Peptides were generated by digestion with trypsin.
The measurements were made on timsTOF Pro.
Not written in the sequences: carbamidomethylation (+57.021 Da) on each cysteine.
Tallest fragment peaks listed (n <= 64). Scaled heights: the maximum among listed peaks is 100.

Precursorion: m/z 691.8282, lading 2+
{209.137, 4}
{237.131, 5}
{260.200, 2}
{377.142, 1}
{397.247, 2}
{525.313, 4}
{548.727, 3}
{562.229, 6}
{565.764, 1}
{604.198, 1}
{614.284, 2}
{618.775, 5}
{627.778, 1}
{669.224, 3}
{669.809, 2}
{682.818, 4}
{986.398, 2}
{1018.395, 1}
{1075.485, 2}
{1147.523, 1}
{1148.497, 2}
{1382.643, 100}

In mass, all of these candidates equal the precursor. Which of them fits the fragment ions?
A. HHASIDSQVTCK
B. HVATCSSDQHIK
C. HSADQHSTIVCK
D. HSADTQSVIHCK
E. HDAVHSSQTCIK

Option: B; peptide: HVATCSSDQHIK. Per candidate, the matched b and y ions number 1 for A, 7 for B, 1 for C, 1 for D and 3 for E.

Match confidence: almost certain
Peak assignments:
260.200  y2
525.313  y4
1075.485  y9
237.131  b2
986.398  b9
562.229  b10^2
618.775  b11^2
614.284  y11-H2O^2
209.137  a2
682.818  precursor-H2O^2
1382.643  precursor